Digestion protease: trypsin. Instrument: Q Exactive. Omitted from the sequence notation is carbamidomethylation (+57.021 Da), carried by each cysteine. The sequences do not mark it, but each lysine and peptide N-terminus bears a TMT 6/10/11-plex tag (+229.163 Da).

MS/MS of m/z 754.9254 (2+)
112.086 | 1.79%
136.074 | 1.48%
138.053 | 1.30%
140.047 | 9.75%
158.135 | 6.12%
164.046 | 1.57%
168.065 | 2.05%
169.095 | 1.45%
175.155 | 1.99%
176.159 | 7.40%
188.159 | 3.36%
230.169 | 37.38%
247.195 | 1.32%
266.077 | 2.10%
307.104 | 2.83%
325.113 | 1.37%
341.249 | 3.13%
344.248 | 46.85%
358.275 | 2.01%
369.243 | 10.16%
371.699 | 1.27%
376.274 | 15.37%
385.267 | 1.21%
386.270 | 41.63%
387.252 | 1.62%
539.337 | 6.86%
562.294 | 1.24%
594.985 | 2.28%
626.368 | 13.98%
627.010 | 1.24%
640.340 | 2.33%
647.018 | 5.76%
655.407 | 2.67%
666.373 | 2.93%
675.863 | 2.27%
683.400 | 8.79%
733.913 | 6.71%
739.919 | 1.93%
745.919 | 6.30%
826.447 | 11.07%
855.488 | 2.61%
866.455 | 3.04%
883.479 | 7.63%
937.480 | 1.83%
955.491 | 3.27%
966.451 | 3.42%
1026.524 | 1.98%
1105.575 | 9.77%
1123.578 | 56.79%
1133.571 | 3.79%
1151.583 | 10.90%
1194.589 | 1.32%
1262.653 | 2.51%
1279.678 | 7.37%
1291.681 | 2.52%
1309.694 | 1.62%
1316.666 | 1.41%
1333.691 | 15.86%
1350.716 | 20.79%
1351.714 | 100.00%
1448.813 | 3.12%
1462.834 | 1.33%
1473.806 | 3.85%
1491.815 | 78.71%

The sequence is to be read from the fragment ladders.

The precursor ion (m/z 754.9254, charge 2+) has a neutral mass of 1507.836 Da.

Starting from water plus a proton (19.018), the y series reads from the C-terminus:
y1 376.274: +357.256 = K(+229.16)
y2 539.337: +163.063 = Y
y3 626.368: +87.031 = S
y5 826.447: +200.079 = tentatively A + E, order unknown
y6 955.491: +129.044 = E
y7 1026.524: +71.033 = A
y8 1123.578: +97.054 = P
From: last y ion; to: whole peptide (MH+); difference: 385.27 = R with the terminal +229.16

We read the b series from the N-terminus, starting from a proton (1.007):
b1 386.270: +385.263 = R with the terminal +229.16
b(n) 683.400: +297.130 = a stretch that the mass alone does not identify
b(n) 883.479: +200.079 = tentatively A + E, order unknown
b(n) 1133.571: +250.092 = tentatively S + Y, order unknown
From the end of the b ladder to the whole peptide (MH+, less water): 357.26 = K(+229.16)

So far the sequence reads RPAE[200.079]SYK, with masses in place of the unread parts.

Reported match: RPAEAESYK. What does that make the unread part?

200.079 Da is AE, whose residues add up to 200.080.
Calculated mass 1507.840 Da; observed 1507.836 Da.

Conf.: near certain, 99%
Annotated peaks: y1 (376.27); y2 (539.34); y3 (626.37); y5 (826.45); y6 (955.49); y7 (1026.52); y8 (1123.58); y8²⁺ (562.29); b1 (386.27); b4 (683.40); b6 (883.48); b8 (1133.57); y6-H2O (937.48); y8-H2O (1105.58); b4-NH3 (666.37); b6-NH3 (866.46); a1 (358.28); a4 (655.41); a6 (855.49); precursor-H2O²⁺ (745.92); Imm-R-NH3 (112.09); Imm-Y (136.07); cleaved tag (230.17)